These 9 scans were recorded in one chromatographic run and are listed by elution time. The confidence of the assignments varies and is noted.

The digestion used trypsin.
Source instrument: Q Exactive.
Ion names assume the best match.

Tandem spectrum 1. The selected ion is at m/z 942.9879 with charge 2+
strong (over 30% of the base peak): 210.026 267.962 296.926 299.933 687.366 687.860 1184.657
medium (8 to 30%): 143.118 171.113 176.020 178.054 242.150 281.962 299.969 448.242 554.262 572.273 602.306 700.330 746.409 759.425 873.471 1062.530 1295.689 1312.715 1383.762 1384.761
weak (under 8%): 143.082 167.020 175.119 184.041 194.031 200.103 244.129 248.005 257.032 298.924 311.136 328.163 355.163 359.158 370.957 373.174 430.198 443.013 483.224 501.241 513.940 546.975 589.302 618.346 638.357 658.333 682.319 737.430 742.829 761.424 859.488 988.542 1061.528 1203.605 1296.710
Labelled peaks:
- y4, 448.24
- y6, 618.35
- y7, 746.41
- y8, 859.49
- y9, 988.54
- y11, 1184.66
- y12, 1312.72
- y13, 1383.76
- b2, 143.08
- b3, 244.13
- b4, 373.17
- b6, 572.27
- b7, 700.33
- y12-17, 1295.69
- b4-18, 355.16
- b5-18, 483.22
- b6-18, 554.26
- b7-18, 682.32
- QAQ internal, 328.16
- TEQ internal, 359.16
- ATEQ internal, 430.20
- PVEIQA internal, 638.36
- y13 13C, 1384.76
Peptide call: AATEQAQPVEIQAVTAEK isolated at M+1 [99%]
Modified residues: none
Backbone bonds with an ion: 11 of 17
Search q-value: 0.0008
Precursor neutral mass: 1883.961 Da (M+1 peak)
Residues whose order the peaks leave open: P8-V9, A13-V14, T15-K18

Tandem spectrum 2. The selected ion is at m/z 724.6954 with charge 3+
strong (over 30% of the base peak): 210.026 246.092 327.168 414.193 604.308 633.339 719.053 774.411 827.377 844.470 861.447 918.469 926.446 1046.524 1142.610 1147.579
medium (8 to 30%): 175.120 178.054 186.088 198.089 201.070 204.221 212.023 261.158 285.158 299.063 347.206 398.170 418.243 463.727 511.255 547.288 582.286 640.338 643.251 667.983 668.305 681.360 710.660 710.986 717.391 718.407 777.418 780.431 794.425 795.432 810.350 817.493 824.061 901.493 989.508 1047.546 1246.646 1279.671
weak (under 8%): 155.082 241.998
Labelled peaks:
- y1, 175.12
- y3, 347.21
- y4, 418.24
- y5, 547.29
- y6, 604.31
- y7, 717.39
- y8, 774.41
- y9, 861.45
- y10, 918.47
- y11, 989.51
- y12, 1046.52
- y13, 1147.58
- y14, 1246.65
- b2, 246.09
- b6, 643.25
- b8, 827.38
- b9, 926.45
- b8-17, 810.35
- GQ internal, 186.09
- PN[Deamidated]GQ internal, 398.17
- PN[Deamidated]GQI internal, 511.26
Peptide call: MNPN[Deamidated]GQIAVVTGAGSGLGEATAR [90%]
Modified residues: deamidation on N4
Backbone bonds with an ion: 16 of 22
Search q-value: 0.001
Precursor neutral mass: 2171.064 Da
Residues whose order the peaks leave open: M1-N2, P3-Q6, I7-A8, T21-A22

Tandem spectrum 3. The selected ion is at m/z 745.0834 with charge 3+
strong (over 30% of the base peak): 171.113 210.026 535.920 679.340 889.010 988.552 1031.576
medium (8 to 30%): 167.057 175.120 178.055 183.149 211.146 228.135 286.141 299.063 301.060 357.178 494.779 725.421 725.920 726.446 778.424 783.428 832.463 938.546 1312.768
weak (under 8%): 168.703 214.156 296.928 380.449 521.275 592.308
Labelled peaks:
- y1, 175.12
- y5, 521.28
- y6, 592.31
- y7, 679.34
- y10, 988.55
- y10^2+, 494.78
- y13, 1312.77
- y14^2+, 725.42
- y16^2+, 832.46
- y17^2+, 889.01
- y18^2+, 938.55
- y20^2+, 1031.58
- b2, 171.11
- b3, 228.14
- b4, 357.18
- b8, 783.43
- PL-28 internal, 183.15
- PL internal, 211.15
- VGE internal, 286.14
- y14^2+ 13C, 725.92
Peptide call: AVGEVLVDHPKVPLVSATGSTR isolated at M+1 [99%]
Modified residues: none
Backbone bonds with an ion: 12 of 21
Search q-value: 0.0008
Precursor neutral mass: 2232.228 Da (M+1 peak)
Residues whose order the peaks leave open: A1-V2, V7-D8, P10-V12, P13-V15, T18-T21

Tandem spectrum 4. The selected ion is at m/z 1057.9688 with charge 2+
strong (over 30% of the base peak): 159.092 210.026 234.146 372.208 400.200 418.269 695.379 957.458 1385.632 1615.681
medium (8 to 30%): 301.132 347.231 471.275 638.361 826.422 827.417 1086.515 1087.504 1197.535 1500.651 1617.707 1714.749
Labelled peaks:
- y2, 234.15
- y3, 347.23
- y4, 418.27
- y6, 638.36
- y7, 695.38
- y8, 826.42
- y9, 957.46
- y10, 1086.52
- y13, 1385.63
- y14, 1500.65
- y15, 1615.68
- y16, 1714.75
- b4, 400.20
- y11-17, 1197.54
- a4, 372.21
- GGW internal, 301.13
- imm. W, 159.09
Peptide call: VGGWVDDGNQEMMGGYALSK isolated at M+1 [99%]
Modified residues: none
Backbone bonds with an ion: 12 of 19
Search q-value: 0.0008
Precursor neutral mass: 2113.923 Da (M+1 peak)
Residues whose order the peaks leave open: V1-W4, G8-Q10, G15-Y16, S19-K20

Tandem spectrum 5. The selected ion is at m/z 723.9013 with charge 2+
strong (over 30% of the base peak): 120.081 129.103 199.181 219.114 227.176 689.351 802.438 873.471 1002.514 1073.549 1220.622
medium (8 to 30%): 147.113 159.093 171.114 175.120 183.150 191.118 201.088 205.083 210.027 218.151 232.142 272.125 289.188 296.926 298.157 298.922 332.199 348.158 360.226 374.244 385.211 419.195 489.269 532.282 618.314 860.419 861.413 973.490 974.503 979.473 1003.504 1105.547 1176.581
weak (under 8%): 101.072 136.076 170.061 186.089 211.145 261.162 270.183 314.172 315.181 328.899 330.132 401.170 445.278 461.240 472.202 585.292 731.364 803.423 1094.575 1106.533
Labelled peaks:
- y1, 147.11
- y2, 218.15
- y3, 289.19
- y4, 360.23
- y5, 489.27
- y6, 618.31
- y7, 689.35
- y8, 802.44
- y9, 873.47
- y10, 1002.51
- y11, 1073.55
- y12, 1220.62
- b2, 227.18
- b3, 374.24
- b4, 445.28
- y1-18, 129.10
- a2, 199.18
- FA-28 internal, 191.12
- AE internal, 201.09
- FA internal, 219.11
- IF internal, 261.16
- AEA internal, 272.13
- EAL internal, 314.17
- AEE internal, 330.13
- IFA internal, 332.20
- FAE internal, 348.16
- AEAL internal, 385.21
- AEEA internal, 401.17
- FAEA internal, 419.20
- IFAE internal, 461.24
- imm. F, 120.08
Peptide call: LIFAEALAEEAAAK [90%]
Modified residues: none
Backbone bonds with an ion: 12 of 13
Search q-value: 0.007
Precursor neutral mass: 1445.788 Da
Residues whose order the peaks leave open: none

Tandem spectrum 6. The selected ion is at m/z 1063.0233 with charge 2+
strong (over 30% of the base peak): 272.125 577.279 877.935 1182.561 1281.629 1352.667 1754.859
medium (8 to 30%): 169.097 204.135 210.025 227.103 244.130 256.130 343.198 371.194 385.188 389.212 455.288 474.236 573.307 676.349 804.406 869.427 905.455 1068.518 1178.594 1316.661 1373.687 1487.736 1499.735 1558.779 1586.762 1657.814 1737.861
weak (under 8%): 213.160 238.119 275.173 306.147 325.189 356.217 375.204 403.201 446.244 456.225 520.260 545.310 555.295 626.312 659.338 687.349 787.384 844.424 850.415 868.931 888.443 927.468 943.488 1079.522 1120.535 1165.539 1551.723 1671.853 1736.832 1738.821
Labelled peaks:
- y2, 204.14
- y3, 275.17
- y4, 389.21
- y5, 520.26
- y6, 577.28
- y7, 676.35
- y8, 804.41
- y9, 905.46
- y10, 1068.52
- y11, 1182.56
- y12, 1281.63
- y13, 1352.67
- y14, 1499.74
- y15, 1586.76
- y16, 1657.81
- y17, 1754.86
- y17^2+, 877.94
- y18^2+, 927.47
- b3, 272.13
- b4, 371.19
- b7, 626.31
- b9, 844.42
- b10, 943.49
- b17, 1736.83
- y8-17, 787.38
- y11-17, 1165.54
- y17-18^2+, 868.93
- y17-17^2+, 869.43
- a3, 244.13
- a4, 343.20
- PA internal, 169.10
- PAS-18 internal, 238.12
- PAS internal, 256.13
- ASF internal, 306.15
- PASF internal, 403.20
- PASFA internal, 474.24
- PASFAV internal, 573.31
Peptide call: N[Deamidated]GVVPASFAVNYTQVGMNAGK [95%]
Modified residues: deamidation on N1
Backbone bonds with an ion: 17 of 20
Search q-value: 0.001
Precursor neutral mass: 2124.032 Da
Residues whose order the peaks leave open: N1-V3, G20-K21

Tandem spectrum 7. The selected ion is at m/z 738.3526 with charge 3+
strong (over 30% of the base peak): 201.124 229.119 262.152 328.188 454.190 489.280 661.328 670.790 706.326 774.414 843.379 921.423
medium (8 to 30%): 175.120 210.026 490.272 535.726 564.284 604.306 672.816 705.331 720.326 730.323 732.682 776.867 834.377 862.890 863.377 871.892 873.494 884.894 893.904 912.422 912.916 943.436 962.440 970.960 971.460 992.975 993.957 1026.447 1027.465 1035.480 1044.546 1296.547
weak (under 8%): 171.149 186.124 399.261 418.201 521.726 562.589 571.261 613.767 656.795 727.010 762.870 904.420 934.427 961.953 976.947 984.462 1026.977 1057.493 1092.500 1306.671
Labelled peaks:
- y1, 175.12
- y2, 262.15
- y4, 489.28
- y5, 604.31
- y6, 661.33
- y7, 774.41
- y10, 1044.55
- y12, 1306.67
- y15^2+, 843.38
- y16^2+, 893.90
- y17^2+, 943.44
- y18^2+, 992.98
- y19^2+, 1057.49
- y19^3+, 705.33
- b2, 229.12
- b3, 328.19
- y15-18^2+, 834.38
- y16-18^2+, 884.89
- y17-18^2+, 934.43
- y18-17^2+, 984.46
- a2, 201.12
- parent-17^3+, 732.68
Peptide call: VEVVTPEDYVGNVIGDLNSR + a calcium ion in place of two protons (+37.947 Da) (site open) [90%]
Precursor neutral mass: 2212.036 Da

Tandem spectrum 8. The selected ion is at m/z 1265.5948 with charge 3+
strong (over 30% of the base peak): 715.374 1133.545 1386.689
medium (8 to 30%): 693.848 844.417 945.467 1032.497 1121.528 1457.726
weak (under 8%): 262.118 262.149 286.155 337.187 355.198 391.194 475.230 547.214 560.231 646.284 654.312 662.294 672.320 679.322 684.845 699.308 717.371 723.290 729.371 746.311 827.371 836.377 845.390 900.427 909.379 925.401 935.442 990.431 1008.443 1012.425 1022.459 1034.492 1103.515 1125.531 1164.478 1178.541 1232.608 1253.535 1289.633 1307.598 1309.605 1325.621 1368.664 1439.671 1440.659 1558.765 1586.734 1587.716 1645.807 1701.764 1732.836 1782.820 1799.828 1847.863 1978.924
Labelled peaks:
- y2, 262.15
- y3, 391.19
- y7, 715.37
- y8, 844.42
- y9, 945.47
- y10, 1032.50
- y11, 1133.55
- y12, 1232.61
- y13, 1289.63
- y14, 1386.69
- y14^2+, 693.85
- y15, 1457.73
- y15^2+, 729.37
- y16, 1558.77
- y17, 1645.81
- y18, 1732.84
- y19, 1847.86
- b2, 286.16
- b6, 646.28
- b9, 1008.44
- b10, 1121.53
- b11, 1178.54
- b12, 1325.62
- b13, 1439.67
- b14, 1586.73
- b16, 1799.83
- y14-18^2+, 684.85
- b7-18, 699.31
- b8-18, 827.37
- b9-18, 990.43
- b10-18, 1103.52
- b12-18, 1307.60
- b16-17, 1782.82
- FN internal, 262.12
- PGVT internal, 355.20
- NFNV internal, 475.23
Peptide call: VWSGTDAQYLGFNFNVM[Oxidation]DSSTAPGVTSTEPGGLESR isolated at M+1 [85%]; alternatively something else [15%]
Modified residues: oxidation on M17
Backbone bonds with an ion: 24 of 35
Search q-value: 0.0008
Precursor neutral mass: 3793.763 Da (M+1 peak)
Residues whose order the peaks leave open: V1-W2, S3-D6, A7-Y9, N15-V16, P30-L33, S35-R36

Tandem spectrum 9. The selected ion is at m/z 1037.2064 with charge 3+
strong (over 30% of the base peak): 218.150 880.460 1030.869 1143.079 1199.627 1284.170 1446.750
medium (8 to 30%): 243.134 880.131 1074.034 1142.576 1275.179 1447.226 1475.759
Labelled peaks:
- y2, 218.15
- y13, 1475.76
- y19^2+, 1074.03
- y20^2+, 1142.58
- y23^2+, 1284.17
- b2, 243.13
- y23-18^2+, 1275.18
- parent-18^3+, 1030.87
- y20^2+ 13C, 1143.08
Peptide call: ELLDAGLLHEDVQTVWGEGLRPYAVEAK isolated at M+1 [60%]; alternatively something else [40%]
Precursor neutral mass: 3108.597 Da (M+1 peak)